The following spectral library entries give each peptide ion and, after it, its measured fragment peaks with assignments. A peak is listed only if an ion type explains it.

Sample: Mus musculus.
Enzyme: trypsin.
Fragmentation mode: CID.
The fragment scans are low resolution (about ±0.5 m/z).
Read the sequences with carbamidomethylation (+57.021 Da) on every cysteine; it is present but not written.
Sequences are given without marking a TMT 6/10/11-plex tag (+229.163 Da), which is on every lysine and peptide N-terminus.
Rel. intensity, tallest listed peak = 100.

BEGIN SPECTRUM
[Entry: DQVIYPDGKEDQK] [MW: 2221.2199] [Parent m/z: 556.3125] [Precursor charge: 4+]
Ion m/z,norm. int. [%],label
424.84,33,b5^2
459.04,85,y8^3
513.33,35,y9^3
572.27,11,b3
685.19,25,b4
686.27,9,b4 M+1
688.00,100,y8^2
848.18,16,b5
849.14,6,b5 M+1
END SPECTRUM
Certainty: very high